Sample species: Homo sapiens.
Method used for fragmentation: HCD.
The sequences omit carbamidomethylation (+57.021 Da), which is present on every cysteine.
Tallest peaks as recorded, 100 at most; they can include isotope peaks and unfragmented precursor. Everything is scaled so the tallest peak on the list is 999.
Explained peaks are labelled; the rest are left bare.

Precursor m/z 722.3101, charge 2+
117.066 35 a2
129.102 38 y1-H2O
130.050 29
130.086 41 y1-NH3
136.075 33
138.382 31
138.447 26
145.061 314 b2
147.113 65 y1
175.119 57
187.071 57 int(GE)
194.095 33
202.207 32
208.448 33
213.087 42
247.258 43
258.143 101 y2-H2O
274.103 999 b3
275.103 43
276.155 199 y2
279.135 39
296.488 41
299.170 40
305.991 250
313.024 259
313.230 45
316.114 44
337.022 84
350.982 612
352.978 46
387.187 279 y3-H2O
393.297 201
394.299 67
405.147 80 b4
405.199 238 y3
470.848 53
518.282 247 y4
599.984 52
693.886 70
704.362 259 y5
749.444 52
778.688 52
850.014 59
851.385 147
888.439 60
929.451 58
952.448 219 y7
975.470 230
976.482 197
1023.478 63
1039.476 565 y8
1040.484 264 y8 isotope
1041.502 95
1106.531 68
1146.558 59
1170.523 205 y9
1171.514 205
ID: SGEMSTM[Oxidation]WLEEK
Posterior probability: 99%
Could also be: nothing close
Calculated mass: 1442.6058 Da
Precursor mass error: -0.1 ppm
Explained intensity: 54%
Bond coverage: 9 of 11